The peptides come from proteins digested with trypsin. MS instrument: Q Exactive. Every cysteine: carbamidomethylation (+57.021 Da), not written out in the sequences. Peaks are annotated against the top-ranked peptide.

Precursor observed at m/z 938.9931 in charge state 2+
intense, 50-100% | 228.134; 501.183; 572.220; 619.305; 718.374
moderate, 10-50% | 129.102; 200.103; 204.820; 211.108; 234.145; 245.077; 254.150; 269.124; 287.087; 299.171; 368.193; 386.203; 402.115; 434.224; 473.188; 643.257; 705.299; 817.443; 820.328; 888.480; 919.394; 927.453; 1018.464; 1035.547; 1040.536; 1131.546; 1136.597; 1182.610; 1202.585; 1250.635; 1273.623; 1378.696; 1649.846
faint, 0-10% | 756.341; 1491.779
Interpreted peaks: 234.15 y2 | 434.22 y4 | 619.31 y6 | 718.37 y7 | 817.44 y8 | 888.48 y9 | 1035.55 y10 | 1136.60 y11 | 1250.64 y12 | 1378.70 y14 | 1491.78 y15 | 1649.85 y17 | 228.13 b2 | 299.17 b3 | 386.20 b4 | 129.10 y1-H2O | 211.11 b2-NH3 | 368.19 b4-H2O | 200.10 internal QA
Plausible peptides:
* VQASLGANTFAVVGQAESK [almost certain, 99%]
PTMs: none
Chemical formula: C81H133N23O28
Calculated mass: 1875.9690 Da
Precursor error: +1.4 ppm
Share of listed intensity explained: 51%
Bonds covered: 13 of 18
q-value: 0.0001